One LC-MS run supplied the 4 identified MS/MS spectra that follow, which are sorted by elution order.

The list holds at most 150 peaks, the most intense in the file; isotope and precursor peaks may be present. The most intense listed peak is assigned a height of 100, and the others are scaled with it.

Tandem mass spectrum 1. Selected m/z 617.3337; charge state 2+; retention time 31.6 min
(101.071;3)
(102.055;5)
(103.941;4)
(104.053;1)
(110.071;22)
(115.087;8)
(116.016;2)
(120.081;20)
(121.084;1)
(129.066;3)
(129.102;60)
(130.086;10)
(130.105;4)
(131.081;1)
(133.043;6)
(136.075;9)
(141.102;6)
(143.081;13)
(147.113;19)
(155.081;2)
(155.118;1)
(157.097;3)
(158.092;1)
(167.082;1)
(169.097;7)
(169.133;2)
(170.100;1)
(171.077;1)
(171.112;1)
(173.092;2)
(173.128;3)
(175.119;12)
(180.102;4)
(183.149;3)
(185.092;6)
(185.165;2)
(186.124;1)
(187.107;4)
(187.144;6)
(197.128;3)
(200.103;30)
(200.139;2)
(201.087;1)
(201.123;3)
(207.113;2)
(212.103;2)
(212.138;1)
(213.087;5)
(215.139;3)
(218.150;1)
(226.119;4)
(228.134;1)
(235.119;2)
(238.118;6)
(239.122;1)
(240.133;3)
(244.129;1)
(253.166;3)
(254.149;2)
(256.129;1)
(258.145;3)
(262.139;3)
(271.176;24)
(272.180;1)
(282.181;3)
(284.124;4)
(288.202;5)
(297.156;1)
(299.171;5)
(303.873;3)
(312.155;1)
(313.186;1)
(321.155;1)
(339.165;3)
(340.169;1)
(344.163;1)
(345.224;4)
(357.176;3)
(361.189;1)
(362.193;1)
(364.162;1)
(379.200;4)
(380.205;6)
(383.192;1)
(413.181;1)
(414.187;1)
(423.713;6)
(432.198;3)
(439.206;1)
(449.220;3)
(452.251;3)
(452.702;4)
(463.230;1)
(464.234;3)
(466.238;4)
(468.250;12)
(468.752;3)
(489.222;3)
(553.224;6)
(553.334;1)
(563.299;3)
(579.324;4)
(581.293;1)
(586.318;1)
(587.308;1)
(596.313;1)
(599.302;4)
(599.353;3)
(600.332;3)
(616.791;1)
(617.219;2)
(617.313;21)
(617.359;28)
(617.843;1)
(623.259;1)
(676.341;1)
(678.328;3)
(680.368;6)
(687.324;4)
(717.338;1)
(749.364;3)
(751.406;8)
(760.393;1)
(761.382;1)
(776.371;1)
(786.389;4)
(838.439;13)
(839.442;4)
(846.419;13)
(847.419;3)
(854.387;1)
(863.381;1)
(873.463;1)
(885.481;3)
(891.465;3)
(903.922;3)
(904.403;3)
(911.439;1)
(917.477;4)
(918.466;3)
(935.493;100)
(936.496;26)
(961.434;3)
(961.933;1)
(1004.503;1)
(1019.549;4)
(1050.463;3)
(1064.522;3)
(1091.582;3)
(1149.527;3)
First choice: AAGVPSATITW[+3.9949]R (confidence 0.85) / another sequence or form (confidence 0.15)
Precursor error: +1.2 ppm
Bond coverage: 9 of 11
Precursor neutral mass: 1232.653 Da
Residues whose order the peaks leave open: T10-W11
What each peak is:
115.087: a2
143.081: b2
158.092: y1-NH3
175.119: y1
200.103: b3
228.134: internal-AGV
238.118: internal-PSA-H2O
239.122: internal-PSA-H2O M+1
254.149: internal-GVP
256.129: internal-PSA
271.176: a4
272.180: a4 M+1
299.171: b4
357.176: internal-PSAT
466.238: y3
468.250: y8++
468.752: y8++ M+1
579.324: y4
680.368: y5
751.406: y6
838.439: y7
839.442: y7 M+1
917.477: y8-H2O
918.466: y8-NH3
935.493: y8
936.496: y8 M+1
1091.582: y10

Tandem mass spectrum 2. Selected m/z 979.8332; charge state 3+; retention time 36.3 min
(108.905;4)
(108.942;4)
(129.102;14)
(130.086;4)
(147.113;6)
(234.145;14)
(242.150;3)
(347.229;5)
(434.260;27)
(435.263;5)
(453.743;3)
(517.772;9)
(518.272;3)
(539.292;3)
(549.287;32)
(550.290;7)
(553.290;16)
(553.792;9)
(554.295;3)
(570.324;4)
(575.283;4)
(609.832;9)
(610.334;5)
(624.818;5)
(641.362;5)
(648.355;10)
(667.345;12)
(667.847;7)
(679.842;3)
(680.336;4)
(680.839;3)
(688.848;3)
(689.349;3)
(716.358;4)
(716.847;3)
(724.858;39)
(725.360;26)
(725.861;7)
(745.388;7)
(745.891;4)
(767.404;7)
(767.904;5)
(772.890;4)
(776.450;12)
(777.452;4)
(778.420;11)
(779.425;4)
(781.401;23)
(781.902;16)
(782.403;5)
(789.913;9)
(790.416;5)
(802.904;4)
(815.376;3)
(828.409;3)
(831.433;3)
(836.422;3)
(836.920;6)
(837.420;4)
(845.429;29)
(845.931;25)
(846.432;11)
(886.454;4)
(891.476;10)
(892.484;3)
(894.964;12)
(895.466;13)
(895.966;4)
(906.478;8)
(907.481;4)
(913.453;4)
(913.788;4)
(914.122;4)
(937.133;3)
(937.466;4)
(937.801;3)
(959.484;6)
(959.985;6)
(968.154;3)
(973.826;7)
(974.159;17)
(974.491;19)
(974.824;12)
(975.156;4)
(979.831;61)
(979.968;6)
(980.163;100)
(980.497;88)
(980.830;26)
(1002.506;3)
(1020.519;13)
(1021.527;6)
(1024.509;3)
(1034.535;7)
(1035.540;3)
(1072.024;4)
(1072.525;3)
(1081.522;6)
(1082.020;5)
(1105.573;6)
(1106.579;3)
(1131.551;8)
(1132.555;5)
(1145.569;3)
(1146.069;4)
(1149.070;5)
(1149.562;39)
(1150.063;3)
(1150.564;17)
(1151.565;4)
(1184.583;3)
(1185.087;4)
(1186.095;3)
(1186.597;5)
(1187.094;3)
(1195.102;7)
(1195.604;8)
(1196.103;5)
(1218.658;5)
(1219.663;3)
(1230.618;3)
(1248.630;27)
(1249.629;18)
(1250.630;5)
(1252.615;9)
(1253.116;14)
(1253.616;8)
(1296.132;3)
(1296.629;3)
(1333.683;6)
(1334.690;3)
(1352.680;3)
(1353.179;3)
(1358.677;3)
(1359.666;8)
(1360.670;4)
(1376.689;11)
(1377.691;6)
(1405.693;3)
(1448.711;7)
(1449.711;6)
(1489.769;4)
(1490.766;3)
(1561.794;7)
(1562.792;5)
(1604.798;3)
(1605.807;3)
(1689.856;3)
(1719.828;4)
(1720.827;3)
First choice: KALQEAHQQALDDLQVEEDKVN[+0.9840]SLSK (confidence 0.99)
Precursor error: +1.7 ppm
Bond coverage: 23 of 25
Precursor neutral mass: 2936.478 Da
Residues whose order the peaks leave open: L3-E5
What each peak is:
129.102: y1-H2O
130.086: y1-NH3
147.113: y1
234.145: y2
242.150: internal-LQ
347.229: y3
434.260: y4
435.263: y4 M+1
453.743: b8++
517.772: b9++
518.272: b9++ M+1
549.287: y5
550.290: y5 M+1
553.290: b10++
553.792: b10++ M+1
554.295: b10++ M+2
570.324: b5
575.283: y10++
609.832: b11++
610.334: b11++ M+1
624.818: y11++
641.362: b6
648.355: y6
667.345: b12++
667.847: b12++ M+1
679.842: y12-H2O++
680.336: y12-NH3++
680.839: y12-NH3++ M+1
688.848: y12++
689.349: y12++ M+1
724.858: b13++
725.360: b13++ M+1
725.861: b13++ M+2
745.388: y13++
745.891: y13++ M+1
772.890: b14-NH3++
776.450: y7
777.452: y7 M+1
778.420: b7
779.425: b7 M+1
781.401: b14++
781.902: b14++ M+1
782.403: b14++ M+2
802.904: y14++
836.422: b15-H2O++
836.920: b15-NH3++
837.420: b15-NH3++ M+1
845.429: b15++
845.931: b15++ M+1
846.432: b15++ M+2
886.454: b16-NH3++
891.476: y8
892.484: y8 M+1
894.964: b16++
895.466: b16++ M+1
895.966: b16++ M+2
906.478: b8
907.481: b8 M+1
913.453: y24+++
913.788: y24+++ M+1
914.122: y24+++ M+2
937.133: y25+++
937.466: y25+++ M+1
937.801: y25+++ M+2
959.484: b17++
959.985: b17++ M+1
973.826: parent-H2O+++
974.159: parent-NH3+++
974.491: parent-NH3+++ M+1
974.824: parent-NH3+++ M+2
975.156: parent-NH3+++ M+3
979.831: parent+++
980.163: parent+++ M+1
980.497: parent+++ M+2
980.830: parent+++ M+3
1002.506: y9-H2O
1020.519: y9
1021.527: y9 M+1
1034.535: b9
1035.540: b9 M+1
1072.024: y19-NH3++
1072.525: y19-NH3++ M+1
1081.522: b19++
1082.020: b19++ M+1
1105.573: b10
1106.579: b10 M+1
1131.551: y10-H2O
1132.555: y10-H2O M+1
1145.569: b20++
1146.069: b20++ M+1
1149.070: y20++
1149.562: y10
1150.564: y10 M+1
1151.565: y10 M+2
1184.583: y21++
1185.087: y21++ M+1
1195.102: b21++
1195.604: b21++ M+1
1196.103: b21++ M+2
1218.658: b11
1219.663: b11 M+1
1230.618: y11-H2O
1248.630: y11
1249.629: y11 M+1
1250.630: y11 M+2
1252.615: b22++
1253.116: b22++ M+1
1253.616: b22++ M+2
1296.132: b23++
1296.629: b23++ M+1
1333.683: b12
1334.690: b12 M+1
1352.680: b24++
1353.179: b24++ M+1
1358.677: y12-H2O
1359.666: y12-NH3
1360.670: y12-NH3 M+1
1376.689: y12
1377.691: y12 M+1
1448.711: b13
1449.711: b13 M+1
1489.769: y13
1490.766: y13 M+1
1561.794: b14
1562.792: b14 M+1
1604.798: y14
1605.807: y14 M+1
1689.856: b15
1719.828: y15
1720.827: y15 M+1

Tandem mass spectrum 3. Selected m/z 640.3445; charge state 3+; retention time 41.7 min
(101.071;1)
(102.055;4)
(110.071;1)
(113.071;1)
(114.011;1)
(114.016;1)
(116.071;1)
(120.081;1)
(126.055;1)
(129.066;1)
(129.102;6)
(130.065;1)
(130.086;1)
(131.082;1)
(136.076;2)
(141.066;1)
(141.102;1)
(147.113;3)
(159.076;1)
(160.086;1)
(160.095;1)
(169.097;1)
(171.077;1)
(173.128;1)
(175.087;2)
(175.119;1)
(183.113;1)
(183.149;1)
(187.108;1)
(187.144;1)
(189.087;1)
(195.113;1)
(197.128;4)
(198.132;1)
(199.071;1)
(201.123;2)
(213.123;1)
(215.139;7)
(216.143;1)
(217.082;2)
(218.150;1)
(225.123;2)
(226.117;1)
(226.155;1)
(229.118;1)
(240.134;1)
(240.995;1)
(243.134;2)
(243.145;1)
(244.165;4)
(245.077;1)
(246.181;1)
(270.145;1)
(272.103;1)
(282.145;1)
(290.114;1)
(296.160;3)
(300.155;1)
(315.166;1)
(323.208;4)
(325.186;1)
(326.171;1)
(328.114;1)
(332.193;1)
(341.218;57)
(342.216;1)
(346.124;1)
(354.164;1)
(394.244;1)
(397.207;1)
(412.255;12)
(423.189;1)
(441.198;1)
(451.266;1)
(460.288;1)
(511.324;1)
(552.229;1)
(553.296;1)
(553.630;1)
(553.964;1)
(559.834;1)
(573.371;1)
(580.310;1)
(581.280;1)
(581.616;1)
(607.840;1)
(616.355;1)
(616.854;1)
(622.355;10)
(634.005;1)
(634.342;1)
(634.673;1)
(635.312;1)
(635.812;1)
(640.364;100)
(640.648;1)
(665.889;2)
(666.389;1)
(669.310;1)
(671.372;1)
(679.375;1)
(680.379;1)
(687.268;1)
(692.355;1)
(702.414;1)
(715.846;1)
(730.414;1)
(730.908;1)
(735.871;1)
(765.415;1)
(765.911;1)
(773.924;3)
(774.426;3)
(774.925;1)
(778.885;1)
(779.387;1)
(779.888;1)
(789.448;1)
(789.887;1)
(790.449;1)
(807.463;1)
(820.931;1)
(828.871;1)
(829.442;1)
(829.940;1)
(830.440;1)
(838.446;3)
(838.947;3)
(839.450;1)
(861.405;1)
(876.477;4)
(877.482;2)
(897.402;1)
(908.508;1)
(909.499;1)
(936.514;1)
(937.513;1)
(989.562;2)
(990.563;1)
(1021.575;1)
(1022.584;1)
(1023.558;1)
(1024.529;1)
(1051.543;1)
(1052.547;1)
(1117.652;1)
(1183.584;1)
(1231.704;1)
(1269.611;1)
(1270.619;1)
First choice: ELESEVNKLSSELKNAK isolated at M+1 (confidence 0.99)
Bond coverage: 15 of 16
Precursor neutral mass: 1918.012 Da (M+1 peak)
Residues whose order the peaks leave open: E1-L2
What each peak is:
102.055: a1
129.102: y1-H2O
130.086: y1-NH3
147.113: y1
201.123: y2-NH3
215.139: a2
216.143: a2 M+1
218.150: y2
225.123: b2-H2O
243.134: b2
315.166: y3-NH3
328.114: internal-ESE-H2O
332.193: y3
342.216: internal-VNK
346.124: internal-ESE
354.164: b3-H2O
441.198: b4-H2O
460.288: y4
573.371: y5
607.840: y11-NH3++
616.355: y11++
616.854: y11++ M+1
634.005: parent-H2O+++
634.342: parent-H2O+++ M+1
634.673: parent-H2O+++ M+2
665.889: y12++
666.389: y12++ M+1
669.310: b6-H2O
702.414: y6
730.414: y13++
765.415: y14-NH3++
765.911: y14-NH3++ M+1
773.924: y14++
774.426: y14++ M+1
774.925: y14++ M+2
789.448: y7
790.449: y7 M+1
829.442: y15-H2O++
829.940: y15-NH3++
830.440: y15-NH3++ M+1
838.446: y15++
838.947: y15++ M+1
839.450: y15++ M+2
876.477: y8
877.482: y8 M+1
989.562: y9
990.563: y9 M+1
1024.529: b9-H2O
1117.652: y10
1231.704: y11

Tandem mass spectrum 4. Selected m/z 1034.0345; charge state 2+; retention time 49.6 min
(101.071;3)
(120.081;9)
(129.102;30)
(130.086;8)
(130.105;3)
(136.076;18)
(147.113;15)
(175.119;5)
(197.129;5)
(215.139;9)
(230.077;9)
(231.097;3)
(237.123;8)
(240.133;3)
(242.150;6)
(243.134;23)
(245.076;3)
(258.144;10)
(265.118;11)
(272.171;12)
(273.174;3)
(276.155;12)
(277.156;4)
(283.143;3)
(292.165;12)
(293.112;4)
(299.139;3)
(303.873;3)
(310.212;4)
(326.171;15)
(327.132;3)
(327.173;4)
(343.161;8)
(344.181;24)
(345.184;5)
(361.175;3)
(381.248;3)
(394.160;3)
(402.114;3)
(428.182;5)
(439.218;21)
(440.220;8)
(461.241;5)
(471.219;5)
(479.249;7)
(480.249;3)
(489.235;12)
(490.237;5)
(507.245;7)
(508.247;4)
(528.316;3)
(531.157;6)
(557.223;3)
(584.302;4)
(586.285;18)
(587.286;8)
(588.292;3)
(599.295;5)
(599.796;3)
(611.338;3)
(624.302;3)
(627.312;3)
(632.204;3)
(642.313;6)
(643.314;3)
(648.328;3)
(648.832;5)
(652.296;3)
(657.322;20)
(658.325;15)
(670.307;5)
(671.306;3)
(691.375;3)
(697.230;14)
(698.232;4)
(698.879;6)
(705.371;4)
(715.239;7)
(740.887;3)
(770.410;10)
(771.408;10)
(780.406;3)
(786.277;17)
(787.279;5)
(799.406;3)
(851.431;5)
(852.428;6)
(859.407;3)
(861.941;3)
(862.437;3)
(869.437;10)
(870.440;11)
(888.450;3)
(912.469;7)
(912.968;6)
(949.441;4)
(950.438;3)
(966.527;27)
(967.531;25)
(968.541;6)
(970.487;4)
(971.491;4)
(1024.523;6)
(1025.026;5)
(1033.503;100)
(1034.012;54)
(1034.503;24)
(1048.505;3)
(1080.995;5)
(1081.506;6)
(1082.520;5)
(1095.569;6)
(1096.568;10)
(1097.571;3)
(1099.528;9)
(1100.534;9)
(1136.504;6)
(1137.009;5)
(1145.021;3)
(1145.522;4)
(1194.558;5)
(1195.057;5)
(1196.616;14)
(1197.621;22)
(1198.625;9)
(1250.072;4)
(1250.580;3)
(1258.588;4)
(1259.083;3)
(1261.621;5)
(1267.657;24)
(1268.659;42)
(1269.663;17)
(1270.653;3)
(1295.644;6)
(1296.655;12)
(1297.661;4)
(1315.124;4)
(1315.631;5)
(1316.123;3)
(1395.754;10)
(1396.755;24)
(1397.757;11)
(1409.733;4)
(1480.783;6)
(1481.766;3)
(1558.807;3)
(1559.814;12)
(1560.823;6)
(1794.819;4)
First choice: LETYYKATEPVIAFYEK isolated at M+2 (confidence 0.99)
Bond coverage: 14 of 16
Precursor neutral mass: 2066.054 Da (M+2 peak)
Residues whose order the peaks leave open: L1-E2, P10-V11
What each peak is:
120.081: imm F
129.102: y1-H2O
130.086: y1-NH3
130.105: y1-H2O M+1
136.076: imm Y
147.113: y1
197.129: internal-PV
215.139: a2
231.097: internal-ET
237.123: internal-TY-CO
243.134: b2
258.144: y2-H2O
265.118: internal-TY
276.155: y2
277.156: y2 M+1
292.165: internal-YK
293.112: internal-YE
299.139: internal-YY-CO
310.212: internal-PVI
326.171: b3-H2O
327.132: internal-YY
327.173: b3-H2O M+1
344.181: b3
345.184: b3 M+1
381.248: internal-PVIA
394.160: internal-ETY
428.182: internal-TYY
439.218: y3
440.220: y3 M+1
479.249: a4
480.249: a4 M+1
489.235: b4-H2O
490.237: b4-H2O M+1
507.245: b4
508.247: b4 M+1
528.316: internal-PVIAF
557.223: internal-ETYY
586.285: y4
587.286: y4 M+1
588.292: y4 M+2
642.313: a5
643.314: a5 M+1
648.328: b11++
648.832: b11++ M+1
652.296: b5-H2O
657.322: y5
658.325: y5 M+1
670.307: b5
671.306: b5 M+1
691.375: internal-PVIAFY
770.410: y6
771.408: y6 M+1
851.431: b7-H2O
852.428: b7-H2O M+1
869.437: b7
870.440: b7 M+1
966.527: y8
967.531: y8 M+1
968.541: y8 M+2
970.487: b8
971.491: b8 M+1
1024.523: parent-NH3++
1025.026: parent-NH3++ M+1
1095.569: y9
1096.568: y9 M+1
1097.571: y9 M+2
1099.528: b9
1100.534: b9 M+1
1196.616: y10
1197.621: y10 M+1
1198.625: y10 M+2
1267.657: y11
1268.659: y11 M+1
1269.663: y11 M+2
1295.644: b11
1296.655: b11 M+1
1297.661: b11 M+2
1395.754: y12
1396.755: y12 M+1
1397.757: y12 M+2
1558.807: y13
1559.814: y13 M+1
1560.823: y13 M+2

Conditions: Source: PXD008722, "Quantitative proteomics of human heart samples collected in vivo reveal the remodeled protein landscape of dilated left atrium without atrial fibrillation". The origin of the sample is Homo sapiens. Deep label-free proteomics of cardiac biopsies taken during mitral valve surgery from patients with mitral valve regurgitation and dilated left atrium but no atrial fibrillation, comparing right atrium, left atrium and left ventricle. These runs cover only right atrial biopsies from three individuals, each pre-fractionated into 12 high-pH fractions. Experimental condition: material: right atrium biopsy; clinical group: mitral valve regurgitation; fraction: 11. The proteins were cleaved with trypsin. Instrument: Q Exactive, HCD.